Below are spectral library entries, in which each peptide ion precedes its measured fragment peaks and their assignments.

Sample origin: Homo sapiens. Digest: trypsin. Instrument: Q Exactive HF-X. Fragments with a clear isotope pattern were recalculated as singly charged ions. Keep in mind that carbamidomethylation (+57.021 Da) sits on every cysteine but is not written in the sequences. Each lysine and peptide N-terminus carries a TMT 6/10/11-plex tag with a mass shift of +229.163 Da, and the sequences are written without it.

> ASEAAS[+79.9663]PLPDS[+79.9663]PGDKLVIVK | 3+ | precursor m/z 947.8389
110.072 ... 4
120.081 ... 8
136.076 ... 4
167.082 ... 6
169.098 ... 5
173.150 ... 8
175.120 ... 4
175.157 ... 4
176.160 ... 4
183.150 ... 5
226.119 ... 4
230.171 ... 67 "whole tag"
273.213 ... 9 "a1"
301.208 ... 19 "b1"
376.277 ... 39 "y1"
388.241 ... 11 "b2"
473.330 ... 6
475.346 ... 20 "y2"
489.289 ... 8 "a3"
517.284 ... 30 "b3"
560.325 ... 5 "a4"
588.321 ... 29 "b4"
588.430 ... 19 "y3"
659.359 ... 19 "b5"
687.499 ... 14 "y4"
728.380 ... 58 "b6-H3PO4"
746.391 ... 10
797.437 ... 9
800.584 ... 8 "y5"
825.433 ... 16 "b7-H3PO4"
910.520 ... 7
938.518 ... 25 "b8-H3PO4"
956.529 ... 6
1002.724 ... 5
1036.494 ... 4 "b8"
1150.598 ... 9 "b10-H3PO4"
1157.843 ... 72 "y6"
1219.619 ... 12
1237.833 ... 4
1269.818 ... 6
1272.828 ... 4
1272.873 ... 7 "y7"
1329.892 ... 5 "y8"
1426.945 ... 100 "y9"
1477.950 ... 5
1495.967 ... 38 "y10-H3PO4"
1513.978 ... 13
1593.964 ... 4
1610.992 ... 4 "y11-H3PO4"
1690.038 ... 5
1708.047 ... 49 "y12-H3PO4"
1726.059 ... 7
1806.023 ... 4 "y12"
1918.186 ... 17 "y14-H3PO4"
1959.069 ... 4
2470.419 ... 5
2489.433 ... 22
2508.447 ... 5
2627.547 ... 11
2645.559 ... 89
2663.570 ... 52
2681.577 ... 6
2743.536 ... 16
2761.539 ... 4
Conf.: confident